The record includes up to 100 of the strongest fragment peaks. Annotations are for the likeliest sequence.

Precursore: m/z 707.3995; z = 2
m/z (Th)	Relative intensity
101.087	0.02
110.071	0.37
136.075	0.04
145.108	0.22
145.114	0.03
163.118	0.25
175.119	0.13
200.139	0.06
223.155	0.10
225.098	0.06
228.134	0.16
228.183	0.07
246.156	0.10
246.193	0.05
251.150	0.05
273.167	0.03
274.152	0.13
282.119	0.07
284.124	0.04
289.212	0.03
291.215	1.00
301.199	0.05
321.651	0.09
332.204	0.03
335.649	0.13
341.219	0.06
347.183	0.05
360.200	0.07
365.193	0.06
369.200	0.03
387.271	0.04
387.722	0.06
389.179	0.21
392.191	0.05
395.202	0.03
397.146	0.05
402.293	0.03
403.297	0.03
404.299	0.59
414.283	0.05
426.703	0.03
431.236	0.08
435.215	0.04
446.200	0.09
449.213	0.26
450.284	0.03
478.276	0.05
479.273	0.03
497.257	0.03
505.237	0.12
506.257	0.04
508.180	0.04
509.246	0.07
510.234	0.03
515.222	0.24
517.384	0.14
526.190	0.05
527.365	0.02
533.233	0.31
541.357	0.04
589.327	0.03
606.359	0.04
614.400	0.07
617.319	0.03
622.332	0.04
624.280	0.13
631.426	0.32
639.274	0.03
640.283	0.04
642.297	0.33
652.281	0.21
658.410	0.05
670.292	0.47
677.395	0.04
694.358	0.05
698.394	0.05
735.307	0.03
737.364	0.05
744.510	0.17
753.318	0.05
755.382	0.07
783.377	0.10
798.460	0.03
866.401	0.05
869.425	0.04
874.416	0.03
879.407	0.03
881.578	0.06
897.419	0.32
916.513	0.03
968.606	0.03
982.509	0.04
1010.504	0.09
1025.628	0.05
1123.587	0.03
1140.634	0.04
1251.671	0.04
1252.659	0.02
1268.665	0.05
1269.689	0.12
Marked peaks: 110.071: imm H, 145.108: tag ion, 200.139: int IN-CO, 223.155: int HI-CO, 225.098: int SH, 228.134: int IN, 246.156: a1+, 251.150: int HI, 274.152: b1+, 282.119: int GSH, 291.215: y1+, 335.649: b5++, 341.219: int INI, 365.193: int HIN, 387.271: y2-NH3+, 389.179: b2+, 392.191: b6++, 395.202: int GSHI, 397.146: int DGSH, 404.299: y2+, 446.200: b3+, 449.213: b7++, 478.276: int HINI, 505.237: a4+, 515.222: b4-H2O+, 517.384: y3+, 533.233: b4+, 614.400: y4-NH3+, 631.426: y4+, 642.297: a5+, 652.281: b5-H2O+, 670.292: b5+, 698.394: precursor-H2O++, 744.510: y5+, 755.382: a6+, 783.377: b6+, 869.425: a7+, 879.407: b7-H2O+, 897.419: b7+, 968.606: y7+, 982.509: a8+, 1010.504: b8+, 1025.628: y8+, 1123.587: b9+
Call: (+144.10)-EDGSHINIIK(+144.10) (secure, 99%)
PTMs: an iTRAQ 4-plex tag on the N-terminus and an iTRAQ 4-plex tag on K10
Share of listed intensity explained: 72%
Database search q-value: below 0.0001
Protein: Serine protease inhibitor Kazal-type 2 (Spink2, Q8BMY7)
Species: Mus musculus
Neutral mass: 1412.784 Da

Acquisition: Sampled organism(s): Mus musculus. Conditions of this sample: material: sperm; itraq mix: Cmtm4 knockout and wild type. Proteolysis: trypsin. Measured on Q Exactive.